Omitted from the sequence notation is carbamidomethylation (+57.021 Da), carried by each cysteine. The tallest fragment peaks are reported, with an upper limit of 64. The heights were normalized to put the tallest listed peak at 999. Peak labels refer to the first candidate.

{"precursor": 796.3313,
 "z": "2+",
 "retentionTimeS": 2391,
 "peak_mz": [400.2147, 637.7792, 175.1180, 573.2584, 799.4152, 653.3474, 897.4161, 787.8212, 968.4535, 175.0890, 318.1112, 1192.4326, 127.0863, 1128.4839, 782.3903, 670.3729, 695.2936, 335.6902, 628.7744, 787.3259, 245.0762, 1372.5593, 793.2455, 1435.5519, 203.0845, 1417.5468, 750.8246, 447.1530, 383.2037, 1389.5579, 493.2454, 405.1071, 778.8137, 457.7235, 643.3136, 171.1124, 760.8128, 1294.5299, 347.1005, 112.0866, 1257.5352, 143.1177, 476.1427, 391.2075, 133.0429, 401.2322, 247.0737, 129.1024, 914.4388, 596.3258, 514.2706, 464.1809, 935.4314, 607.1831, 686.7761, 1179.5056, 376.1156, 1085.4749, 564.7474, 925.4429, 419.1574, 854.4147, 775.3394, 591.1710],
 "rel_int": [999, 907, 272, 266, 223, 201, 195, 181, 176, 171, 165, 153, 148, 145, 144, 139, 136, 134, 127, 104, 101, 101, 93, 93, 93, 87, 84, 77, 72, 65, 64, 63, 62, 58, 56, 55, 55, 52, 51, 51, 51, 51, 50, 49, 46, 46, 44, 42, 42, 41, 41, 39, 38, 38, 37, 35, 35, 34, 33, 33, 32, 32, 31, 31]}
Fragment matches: 175.1180 y1 +R, 670.3729 y6, 799.4152 y7 +E, 400.2147 y7++, 914.4388 y8 +D, 457.7235 y8++, 493.2454 y9++ +A, 573.2584 y10++ +C, 637.7792 y11++ +E, 695.2936 y12++ +D, 760.8128 y13++ +M, 203.0845 b2 +AM, 318.1112 b3 +D, 447.1530 b4 +E, 607.1831 b5 +C, 793.2455 b7 +AD, 1192.4326 b11, 1417.5468 b13 +PQ, 383.2037 y3-NH3, 596.3258 y5-NH3, 653.3474 y6-NH3, 782.3903 y7-NH3, 391.2075 y7-H2O++, 897.4161 y8-NH3, 968.4535 y9-NH3, 1128.4839 y10-NH3, 564.7474 y10-NH3++, 1257.5352 y11-NH3, 628.7744 y11-H2O++, 1372.5593 y12-NH3, 686.7761 y12-NH3++, 175.0890 a2, 419.1574 a4, 1389.5579 a13, 787.3259 precursor-H2O++, 787.8212 precursor-NH3++, 245.0762 int. DE, 247.0737 int. MD, 347.1005 int. CAD, 376.1156 int. MDE, 405.1071 int. DEC, 476.1427 int. DECA, 112.0866 imm(R-NH3), 133.0429 imm(C(cam))
Likeliest peptide: AMDECADEGGRPQR
Match confidence: 99%
Next best: -
PTMs: only the fixed ones
Calculated monoisotopic mass: 1590.6515 Da
Matched intensity: 85%
Backbone bonds with an ion: 10 of 13
Protein: Laminin subunit gamma-1 (Lamc1, P02468)
Location: 34-47
Measured neutral mass: 1590.648 Da

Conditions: The material is from Mus musculus. Protein digestion was performed with trypsin. Recorded with HCD fragmentation (instrument: Orbitrap Exploris 480).